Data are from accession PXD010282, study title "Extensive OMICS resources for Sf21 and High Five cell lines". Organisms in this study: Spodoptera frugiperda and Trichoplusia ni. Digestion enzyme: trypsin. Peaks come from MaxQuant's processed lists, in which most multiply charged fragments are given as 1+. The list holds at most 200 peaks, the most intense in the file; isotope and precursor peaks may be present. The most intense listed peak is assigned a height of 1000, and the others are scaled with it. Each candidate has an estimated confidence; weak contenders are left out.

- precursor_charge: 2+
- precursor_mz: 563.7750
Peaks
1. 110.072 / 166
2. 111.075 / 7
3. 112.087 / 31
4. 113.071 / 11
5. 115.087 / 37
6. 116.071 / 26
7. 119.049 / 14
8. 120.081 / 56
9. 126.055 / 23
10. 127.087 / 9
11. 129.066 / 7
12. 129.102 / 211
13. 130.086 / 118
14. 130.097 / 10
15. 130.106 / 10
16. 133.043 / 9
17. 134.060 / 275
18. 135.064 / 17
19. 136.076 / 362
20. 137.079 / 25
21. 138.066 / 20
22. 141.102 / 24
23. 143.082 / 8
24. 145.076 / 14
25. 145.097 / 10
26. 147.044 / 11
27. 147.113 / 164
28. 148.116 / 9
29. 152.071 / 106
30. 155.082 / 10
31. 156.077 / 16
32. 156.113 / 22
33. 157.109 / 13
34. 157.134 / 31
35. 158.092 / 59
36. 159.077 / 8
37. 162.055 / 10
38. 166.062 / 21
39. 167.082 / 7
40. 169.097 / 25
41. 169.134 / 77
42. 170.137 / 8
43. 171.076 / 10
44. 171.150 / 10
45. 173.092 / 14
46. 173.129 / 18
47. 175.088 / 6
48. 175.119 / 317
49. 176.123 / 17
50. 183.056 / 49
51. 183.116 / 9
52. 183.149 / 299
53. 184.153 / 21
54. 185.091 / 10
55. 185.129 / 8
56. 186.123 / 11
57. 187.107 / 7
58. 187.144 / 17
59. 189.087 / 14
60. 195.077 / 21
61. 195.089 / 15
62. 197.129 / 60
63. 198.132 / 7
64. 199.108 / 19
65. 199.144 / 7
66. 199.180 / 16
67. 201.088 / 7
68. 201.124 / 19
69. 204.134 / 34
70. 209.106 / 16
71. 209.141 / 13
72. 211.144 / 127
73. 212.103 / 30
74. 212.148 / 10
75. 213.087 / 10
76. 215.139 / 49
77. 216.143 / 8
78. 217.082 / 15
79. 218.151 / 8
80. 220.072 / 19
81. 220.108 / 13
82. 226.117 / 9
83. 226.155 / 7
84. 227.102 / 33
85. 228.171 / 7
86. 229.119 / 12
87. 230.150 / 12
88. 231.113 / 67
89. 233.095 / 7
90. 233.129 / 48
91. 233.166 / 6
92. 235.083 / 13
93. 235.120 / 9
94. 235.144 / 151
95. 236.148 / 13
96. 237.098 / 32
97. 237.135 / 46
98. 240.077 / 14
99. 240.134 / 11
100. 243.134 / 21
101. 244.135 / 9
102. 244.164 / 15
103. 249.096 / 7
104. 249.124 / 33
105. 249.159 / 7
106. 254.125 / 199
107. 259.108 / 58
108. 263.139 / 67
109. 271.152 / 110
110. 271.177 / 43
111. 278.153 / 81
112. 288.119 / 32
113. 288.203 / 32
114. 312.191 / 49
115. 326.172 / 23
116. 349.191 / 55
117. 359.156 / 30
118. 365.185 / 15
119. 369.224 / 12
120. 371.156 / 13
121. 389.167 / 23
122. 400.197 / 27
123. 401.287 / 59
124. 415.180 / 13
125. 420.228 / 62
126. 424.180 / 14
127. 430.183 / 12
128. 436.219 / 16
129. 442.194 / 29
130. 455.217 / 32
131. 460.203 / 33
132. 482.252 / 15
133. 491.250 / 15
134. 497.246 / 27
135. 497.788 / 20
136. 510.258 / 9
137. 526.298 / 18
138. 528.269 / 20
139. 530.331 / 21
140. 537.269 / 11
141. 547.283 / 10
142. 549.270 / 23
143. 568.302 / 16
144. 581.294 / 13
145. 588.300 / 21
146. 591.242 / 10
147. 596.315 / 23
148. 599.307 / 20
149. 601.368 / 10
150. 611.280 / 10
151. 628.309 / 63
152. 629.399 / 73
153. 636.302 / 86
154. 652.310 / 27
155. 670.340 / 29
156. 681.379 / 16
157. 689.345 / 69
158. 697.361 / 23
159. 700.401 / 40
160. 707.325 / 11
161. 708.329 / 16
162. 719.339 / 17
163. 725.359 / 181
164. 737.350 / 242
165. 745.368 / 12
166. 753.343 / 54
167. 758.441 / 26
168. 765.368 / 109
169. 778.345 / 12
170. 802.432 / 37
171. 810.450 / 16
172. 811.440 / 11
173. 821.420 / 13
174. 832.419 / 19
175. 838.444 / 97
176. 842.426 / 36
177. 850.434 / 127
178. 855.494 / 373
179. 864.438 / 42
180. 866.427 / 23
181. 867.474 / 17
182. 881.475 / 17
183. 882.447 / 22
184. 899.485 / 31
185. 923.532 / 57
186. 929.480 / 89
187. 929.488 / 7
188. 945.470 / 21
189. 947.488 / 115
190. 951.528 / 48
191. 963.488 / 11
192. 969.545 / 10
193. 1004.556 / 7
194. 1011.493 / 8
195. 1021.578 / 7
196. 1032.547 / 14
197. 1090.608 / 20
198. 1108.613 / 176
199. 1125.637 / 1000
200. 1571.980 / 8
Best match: YP[Oxidation]LTSEAAMK (weak, 55%)
Measured neutral mass: 1125.535 Da
Interpreted peaks: 129.102 y1-H2O, 130.086 y1-NH3, 130.106 y1-H2O M+1, 136.076 immonium Y, 137.079 immonium Y M+1, 147.113 y1, 148.116 y1 M+1, 249.124 a2, 259.108 b2-H2O, 278.153 y2, 349.191 y3, 420.228 y4, 491.250 b4, 549.270 y5, 636.302 y6, 707.325 b6, 719.339 y7-H2O, 737.350 y7, 832.419 y8-H2O, 850.434 y8, 945.470 y9-H2O, 963.488 y9